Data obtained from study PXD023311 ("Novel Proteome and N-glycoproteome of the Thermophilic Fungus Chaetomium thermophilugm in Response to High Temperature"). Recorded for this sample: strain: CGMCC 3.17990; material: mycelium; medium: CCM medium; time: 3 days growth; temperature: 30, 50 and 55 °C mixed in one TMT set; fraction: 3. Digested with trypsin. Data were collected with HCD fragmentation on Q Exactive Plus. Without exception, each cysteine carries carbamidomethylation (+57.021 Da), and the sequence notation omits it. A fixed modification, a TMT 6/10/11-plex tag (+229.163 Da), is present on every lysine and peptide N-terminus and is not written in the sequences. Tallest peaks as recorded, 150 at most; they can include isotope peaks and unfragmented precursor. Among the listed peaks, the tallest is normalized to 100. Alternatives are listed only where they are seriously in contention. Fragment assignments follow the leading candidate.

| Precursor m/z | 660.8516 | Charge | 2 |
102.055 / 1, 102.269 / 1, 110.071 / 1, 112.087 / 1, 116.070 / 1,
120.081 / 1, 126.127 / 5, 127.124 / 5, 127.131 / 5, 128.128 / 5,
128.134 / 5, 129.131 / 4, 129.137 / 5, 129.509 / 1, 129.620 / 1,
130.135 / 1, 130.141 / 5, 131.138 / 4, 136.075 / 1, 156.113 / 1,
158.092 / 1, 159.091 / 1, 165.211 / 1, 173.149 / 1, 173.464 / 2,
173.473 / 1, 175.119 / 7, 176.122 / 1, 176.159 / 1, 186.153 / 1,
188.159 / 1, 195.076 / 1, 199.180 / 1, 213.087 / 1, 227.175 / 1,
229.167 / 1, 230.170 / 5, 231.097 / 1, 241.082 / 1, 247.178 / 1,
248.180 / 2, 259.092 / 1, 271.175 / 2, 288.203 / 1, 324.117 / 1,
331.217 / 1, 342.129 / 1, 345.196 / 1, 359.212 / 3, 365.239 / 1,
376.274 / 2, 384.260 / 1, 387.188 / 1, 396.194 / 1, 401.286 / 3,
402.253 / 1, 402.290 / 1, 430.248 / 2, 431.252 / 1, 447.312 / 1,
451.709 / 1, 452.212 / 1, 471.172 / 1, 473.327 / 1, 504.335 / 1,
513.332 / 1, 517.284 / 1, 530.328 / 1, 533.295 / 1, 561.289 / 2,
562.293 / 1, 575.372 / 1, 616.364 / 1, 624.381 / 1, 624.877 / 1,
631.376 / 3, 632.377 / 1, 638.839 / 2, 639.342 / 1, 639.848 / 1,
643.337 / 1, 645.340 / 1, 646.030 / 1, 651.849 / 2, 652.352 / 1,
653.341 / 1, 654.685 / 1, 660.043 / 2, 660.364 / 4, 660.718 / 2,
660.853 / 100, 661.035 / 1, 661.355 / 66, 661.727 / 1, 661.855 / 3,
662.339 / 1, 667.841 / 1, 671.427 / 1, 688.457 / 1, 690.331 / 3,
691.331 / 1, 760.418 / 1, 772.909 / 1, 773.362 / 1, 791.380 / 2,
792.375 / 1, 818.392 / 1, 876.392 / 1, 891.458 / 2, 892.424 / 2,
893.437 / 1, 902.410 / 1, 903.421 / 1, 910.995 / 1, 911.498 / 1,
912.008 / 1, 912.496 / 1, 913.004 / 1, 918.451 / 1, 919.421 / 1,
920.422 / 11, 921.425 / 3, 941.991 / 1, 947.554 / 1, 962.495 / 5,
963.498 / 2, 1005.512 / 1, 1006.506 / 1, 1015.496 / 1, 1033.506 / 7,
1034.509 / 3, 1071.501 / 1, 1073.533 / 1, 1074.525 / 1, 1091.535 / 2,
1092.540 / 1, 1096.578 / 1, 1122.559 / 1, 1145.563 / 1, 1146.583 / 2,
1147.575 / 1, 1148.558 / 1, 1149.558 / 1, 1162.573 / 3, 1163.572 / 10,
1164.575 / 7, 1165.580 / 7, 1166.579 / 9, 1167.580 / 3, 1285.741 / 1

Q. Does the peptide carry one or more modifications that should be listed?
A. No modification to report.

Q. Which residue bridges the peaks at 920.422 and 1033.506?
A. Peak-to-peak difference 113.084; matches leucine or isoleucine (L/I), residue mass 113.084.

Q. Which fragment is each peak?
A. 660.853 [p^2] | 661.355 [p^2 iso1] | 920.422 [b6] | 175.119 [y1] | 1033.506 [b7] | 230.170 [intact tag] | 962.495 [y8] | 127.131 [tag reporter] | 126.127 [tag reporter] | 129.137 [tag reporter] | 127.124 [tag reporter] | 130.141 [tag reporter] | 128.128 [tag reporter] | 128.134 [tag reporter] | 131.138 [tag reporter] | 129.131 [tag reporter] | 690.331 [b4] | 661.855 [p^2 iso2] | 921.425 [b6 iso1] | 401.286 [y3] | 359.212 [b1] | 1034.509 [b7 iso1] | 631.376 [y5] | 791.380 [b5] | 891.458 [y7] | 963.498 [y8 iso1] | 1146.583 [b8] | 651.849 [p-18^2] | 561.289 [b3] | 430.248 [b2] | 271.175 [y2-17] | 892.424 [a6] | 331.217 [a1] | 652.352 [p-18^2 iso1] | 902.410 [b6-18] | 760.418 [y6] | 773.362 [b5-18] | 158.092 [y1-17] | 691.331 [b4 iso1] | 662.339 [a4] | 632.377 [y5 iso1] | 288.203 [y2] | 1005.512 [a7] | 102.055 [E immonium] | 384.260 [y3-17] | 213.087 [internal ET-18] | 402.290 [y3 iso1] | 112.087 [R-17 immonium] | 1015.496 [b7-18] | 231.097 [internal ET] | 130.135 [tag reporter] | 402.253 [a2] | 176.122 [y1 iso1] | 530.328 [y4] | 562.293 [b3 iso1] | 903.421 [b6-18 iso1] | 1006.506 [a7 iso1] | 431.252 [b2 iso1] | 533.295 [a3] | 227.175 [internal LI] | 199.180 [internal LI-28]

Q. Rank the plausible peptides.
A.
1) EAMETELIR, high

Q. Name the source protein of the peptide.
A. dynamin GTPase (CTHT_0059440, G0SER5, Chaetomium thermophilum), residues 697 to 705.

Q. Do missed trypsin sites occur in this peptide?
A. It has none.

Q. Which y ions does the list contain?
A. y1, y2, y3, y4, y5, y6, y7 and y8.

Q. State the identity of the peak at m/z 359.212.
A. For m/z 359.212, the assignment is b1: the first residue (E), charge 1+.